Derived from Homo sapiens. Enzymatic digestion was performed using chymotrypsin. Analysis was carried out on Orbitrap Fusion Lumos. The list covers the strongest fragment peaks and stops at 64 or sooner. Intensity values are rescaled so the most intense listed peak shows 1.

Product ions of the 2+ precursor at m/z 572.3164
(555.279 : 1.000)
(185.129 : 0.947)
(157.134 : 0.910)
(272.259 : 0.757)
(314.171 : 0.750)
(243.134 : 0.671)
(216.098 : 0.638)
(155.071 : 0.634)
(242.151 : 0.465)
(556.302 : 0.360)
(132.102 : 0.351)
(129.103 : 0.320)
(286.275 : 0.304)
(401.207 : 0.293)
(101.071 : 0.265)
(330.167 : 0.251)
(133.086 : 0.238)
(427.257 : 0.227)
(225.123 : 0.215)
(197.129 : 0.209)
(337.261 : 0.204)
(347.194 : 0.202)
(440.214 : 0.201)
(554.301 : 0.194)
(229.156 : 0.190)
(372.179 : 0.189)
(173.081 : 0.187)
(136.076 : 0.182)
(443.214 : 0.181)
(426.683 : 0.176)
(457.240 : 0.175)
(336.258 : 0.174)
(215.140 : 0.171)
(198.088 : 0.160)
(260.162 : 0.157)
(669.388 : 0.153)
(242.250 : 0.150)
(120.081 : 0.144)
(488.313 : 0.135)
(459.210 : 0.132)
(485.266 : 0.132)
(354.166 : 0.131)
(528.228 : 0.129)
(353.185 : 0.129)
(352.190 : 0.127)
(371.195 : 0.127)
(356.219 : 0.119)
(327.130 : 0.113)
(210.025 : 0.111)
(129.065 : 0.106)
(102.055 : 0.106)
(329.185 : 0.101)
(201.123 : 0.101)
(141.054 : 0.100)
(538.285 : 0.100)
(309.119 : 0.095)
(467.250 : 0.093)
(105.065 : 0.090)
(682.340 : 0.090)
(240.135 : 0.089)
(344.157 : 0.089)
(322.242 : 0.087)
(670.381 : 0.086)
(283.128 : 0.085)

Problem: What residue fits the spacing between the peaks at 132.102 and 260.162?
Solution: A gap of 128.060 fits glutamine (Q), residue mass 128.059.

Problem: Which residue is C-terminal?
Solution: Leucine or isoleucine, symbol L/I.

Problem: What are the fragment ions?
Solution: 132.102: y1 +L, 260.162: y2 +Q, 347.194: y3 +S, 185.129: b2 +AL, 314.171: b3 +E, 427.257: b4 +I, 556.302: b5 +E, 669.388: b6 +L, 242.151: y2-H2O, 243.134: y2-NH3, 329.185: y3-H2O, 330.167: y3-NH3, 457.240: y4-H2O, 538.285: b5-H2O, 157.134: a2, 344.157: QSQ internal, 353.185: ELQ-H2O internal, 354.166: EIE-H2O internal, 356.219: LEI internal, 371.195: ELQ internal, 372.179: EIE internal, 485.266: LEIE internal, 101.071: imm. Q, 102.055: imm. E

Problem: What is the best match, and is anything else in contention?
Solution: ALEIELQSQL, probability 0.99

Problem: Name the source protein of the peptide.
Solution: Keratin, type I cytoskeletal 24 (KRT24, Q2M2I5), residues 370 to 379 (not unique: other genes encoding it, 2).

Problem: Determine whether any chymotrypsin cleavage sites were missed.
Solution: 2 missed, following L2 and L6.

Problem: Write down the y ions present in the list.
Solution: y1, y2 and y3.